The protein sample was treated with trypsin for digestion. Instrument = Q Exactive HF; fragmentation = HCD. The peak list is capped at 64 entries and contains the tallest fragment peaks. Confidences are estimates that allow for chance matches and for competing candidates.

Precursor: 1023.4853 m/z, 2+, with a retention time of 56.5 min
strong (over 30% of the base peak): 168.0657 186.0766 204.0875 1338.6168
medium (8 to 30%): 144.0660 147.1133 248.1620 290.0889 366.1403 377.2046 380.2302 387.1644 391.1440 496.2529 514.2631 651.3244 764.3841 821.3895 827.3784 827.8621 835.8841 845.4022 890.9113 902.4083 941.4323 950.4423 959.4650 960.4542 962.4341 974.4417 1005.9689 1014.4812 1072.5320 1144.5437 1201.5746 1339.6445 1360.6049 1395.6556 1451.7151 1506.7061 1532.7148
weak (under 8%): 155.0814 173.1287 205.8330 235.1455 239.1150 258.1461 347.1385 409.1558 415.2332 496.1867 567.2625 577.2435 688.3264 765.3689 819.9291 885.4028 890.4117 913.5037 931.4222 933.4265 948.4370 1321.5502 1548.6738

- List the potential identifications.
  {"FTC[Carbamidomethyl]SVLHEGLHNHHTEK": 0.99}

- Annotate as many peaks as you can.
    147.1133 y1
  239.1150 int. HT
  258.1461 y2-H2O
  347.1385 int. C[Carbamidomethyl]SV
  377.2046 y3
  391.1440 b3-H2O
  409.1558 b3
  496.1867 b4
  496.2529 y4-H2O
  514.2631 y4
  577.2435 b5-H2O
  651.3244 y5
  765.3689 y6
  827.3784 b7-H2O
  845.4022 b7
  885.4028 y7-NH3
  890.4117 y15-H2O^2+
  890.9113 y15-NH3^2+
  941.4323 b16-H2O^2+
  950.4423 b16^2+
  974.4417 b8
  1014.4812 precursor-H2O^2+
  1072.5320 y9
  1144.5437 b10
  1201.5746 y10
  1338.6168 y11
  1395.6556 b12
  1451.7151 y12
  1532.7148 b13

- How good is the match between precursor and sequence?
  That is an error of +1.1 ppm, since the calculated m/z is 1023.4841.